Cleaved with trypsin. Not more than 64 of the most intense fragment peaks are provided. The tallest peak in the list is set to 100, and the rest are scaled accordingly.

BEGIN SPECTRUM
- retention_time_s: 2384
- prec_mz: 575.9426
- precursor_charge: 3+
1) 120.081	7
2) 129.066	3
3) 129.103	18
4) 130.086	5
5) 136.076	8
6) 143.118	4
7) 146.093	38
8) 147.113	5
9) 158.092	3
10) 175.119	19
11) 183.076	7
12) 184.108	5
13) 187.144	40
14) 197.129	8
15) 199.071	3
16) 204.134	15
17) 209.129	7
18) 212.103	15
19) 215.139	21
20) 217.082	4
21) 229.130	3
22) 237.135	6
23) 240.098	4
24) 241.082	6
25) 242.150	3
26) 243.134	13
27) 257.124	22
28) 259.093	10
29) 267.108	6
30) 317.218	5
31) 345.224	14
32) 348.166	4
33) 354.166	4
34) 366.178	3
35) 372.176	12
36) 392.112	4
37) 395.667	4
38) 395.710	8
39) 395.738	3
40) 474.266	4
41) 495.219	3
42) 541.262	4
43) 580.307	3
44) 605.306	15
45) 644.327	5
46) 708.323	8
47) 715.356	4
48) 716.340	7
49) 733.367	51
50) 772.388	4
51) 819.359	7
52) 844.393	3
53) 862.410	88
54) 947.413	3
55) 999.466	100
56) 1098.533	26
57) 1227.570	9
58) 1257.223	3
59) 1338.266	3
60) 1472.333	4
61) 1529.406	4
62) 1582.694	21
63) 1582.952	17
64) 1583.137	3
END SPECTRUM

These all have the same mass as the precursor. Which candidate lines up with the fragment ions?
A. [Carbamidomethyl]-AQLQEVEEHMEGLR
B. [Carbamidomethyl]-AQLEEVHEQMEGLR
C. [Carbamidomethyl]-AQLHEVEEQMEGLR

Answer: B, [Carbamidomethyl]-AQLEEVHEQMEGLR. Matched b and y ions by option: 6 for A, 11 for B and 8 for C.

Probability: 90%
Ions assigned: 999.466 y8, 862.410 y7, 733.367 y6, 1098.533 y9, 257.124 b2, 215.139 int. LE-CO, 175.119 y1, 605.306 y5, 345.224 y3, 243.134 int. LE, 372.176 int. LEE, 259.093 int. EE, 1227.570 y10, 716.340 y6-NH3, 241.082 int. EE-H2O, 267.108 int. HE, 237.135 int. VH, 348.166 int. EVH-H2O, 354.166 int. LEE-H2O, 541.262 y9-NH3^2, 715.356 y6-H2O, 474.266 y4, 240.098 b2-NH3, 242.150 int. QL, 366.178 int. EVH, 129.066 b1, 495.219 int. EEVH, 158.092 y1-NH3, 844.393 y7-H2O, 229.130 a2